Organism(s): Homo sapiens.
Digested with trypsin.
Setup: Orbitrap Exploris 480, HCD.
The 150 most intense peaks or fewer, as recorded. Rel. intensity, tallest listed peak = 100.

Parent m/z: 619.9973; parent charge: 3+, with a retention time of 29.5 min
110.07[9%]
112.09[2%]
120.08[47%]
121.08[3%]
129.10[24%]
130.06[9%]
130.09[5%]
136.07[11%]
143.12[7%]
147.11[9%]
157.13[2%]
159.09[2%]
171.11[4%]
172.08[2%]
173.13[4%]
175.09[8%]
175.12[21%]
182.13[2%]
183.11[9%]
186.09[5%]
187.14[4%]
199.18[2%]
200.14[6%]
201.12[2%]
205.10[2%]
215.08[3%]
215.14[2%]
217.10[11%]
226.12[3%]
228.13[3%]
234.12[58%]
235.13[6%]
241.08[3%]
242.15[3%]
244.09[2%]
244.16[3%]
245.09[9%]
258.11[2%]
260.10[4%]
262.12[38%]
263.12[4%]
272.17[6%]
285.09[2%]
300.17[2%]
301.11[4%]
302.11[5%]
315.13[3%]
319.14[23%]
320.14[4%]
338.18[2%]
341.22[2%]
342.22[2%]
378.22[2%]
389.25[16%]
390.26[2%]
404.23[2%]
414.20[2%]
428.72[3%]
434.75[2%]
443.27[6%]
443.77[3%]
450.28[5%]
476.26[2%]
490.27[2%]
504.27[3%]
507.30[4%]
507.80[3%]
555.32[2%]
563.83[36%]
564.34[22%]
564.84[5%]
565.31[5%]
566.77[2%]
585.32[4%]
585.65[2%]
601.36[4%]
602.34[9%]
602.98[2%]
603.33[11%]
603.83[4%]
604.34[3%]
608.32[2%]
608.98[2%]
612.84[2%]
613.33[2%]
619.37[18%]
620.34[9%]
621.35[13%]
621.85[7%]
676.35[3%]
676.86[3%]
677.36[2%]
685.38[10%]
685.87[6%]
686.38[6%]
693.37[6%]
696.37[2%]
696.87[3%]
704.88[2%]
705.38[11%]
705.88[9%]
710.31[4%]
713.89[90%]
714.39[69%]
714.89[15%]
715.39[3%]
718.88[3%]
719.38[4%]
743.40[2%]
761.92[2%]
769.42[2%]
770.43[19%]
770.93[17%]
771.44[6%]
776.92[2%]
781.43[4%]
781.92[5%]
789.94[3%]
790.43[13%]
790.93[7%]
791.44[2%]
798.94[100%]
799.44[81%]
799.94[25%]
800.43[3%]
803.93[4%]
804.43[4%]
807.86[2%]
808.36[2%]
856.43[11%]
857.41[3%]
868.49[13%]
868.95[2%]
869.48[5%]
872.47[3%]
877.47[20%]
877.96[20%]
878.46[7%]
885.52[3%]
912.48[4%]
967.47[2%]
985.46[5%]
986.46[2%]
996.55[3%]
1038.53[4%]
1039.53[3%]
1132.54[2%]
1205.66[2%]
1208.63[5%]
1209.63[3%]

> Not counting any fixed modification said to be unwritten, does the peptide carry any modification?
No modification to report.

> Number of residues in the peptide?
Peptide length = 16 residues.

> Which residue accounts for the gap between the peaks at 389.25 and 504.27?
A gap of 115.02 fits aspartate (D), residue mass 115.03.

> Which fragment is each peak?
y1 = 175.12, y3 = 389.25, y4 = 504.27, y7 = 885.52, y7++ = 443.27, y8++ = 507.30, y9++ = 563.83, y11++ = 685.38, y12++ = 713.89, y13++ = 770.43, y14++ = 798.94, y15++ = 872.47, b2 = 262.12, b3 = 319.14, y7-NH3 = 868.49, y7-NH3++ = 434.75, y8-NH3 = 996.55, y9-NH3++ = 555.32, y10-NH3++ = 612.84, y11-NH3++ = 676.86, y12-H2O++ = 704.88, y12-NH3++ = 705.38, y13-NH3++ = 761.92, y14-H2O++ = 789.94, y14-NH3++ = 790.43, b2-NH3 = 245.09, b3-NH3 = 302.11, a2 = 234.12, internal GI-CO = 143.12, internal GI = 171.11, internal GQ = 186.09, internal LT-CO = 187.14, internal FG = 205.10, internal LT = 215.14, internal QP = 226.12, internal IQ = 242.15, internal QD = 244.09, internal GQD = 301.11, internal IGQD = 414.20, imm. R-NH3 = 112.09, imm. F = 120.08, imm. F isotope = 121.08, a2 isotope = 235.13, b2 isotope = 263.12, b3 isotope = 320.14, y7++ isotope = 443.77, y8++ isotope = 507.80, y9++ isotope = 564.34, y9++ 2nd isotope = 564.84, y10-NH3++ isotope = 613.33, y11-NH3++ isotope = 677.36, y11++ isotope = 685.87, y12-NH3++ isotope = 705.88, y12++ isotope = 714.39, y12++ 2nd isotope = 714.89, y12++ 3rd isotope = 715.39, y13++ isotope = 770.93, y13++ 2nd isotope = 771.44, y14-NH3++ isotope = 790.93, y14-NH3++ 2nd isotope = 791.44, y14++ isotope = 799.44, y14++ 2nd isotope = 799.94

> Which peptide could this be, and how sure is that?
NFGIGQDIQPKRDLTR
Probability: 0.99
Probable co-eluting peptide: QVQEENFEYQDFKR (3+, m/z 620.62): b2 = 228.13, y3 = 450.28, y4 = 565.31, y5 = 693.37, y6 = 856.43, y7 = 985.46, y8 = 1132.54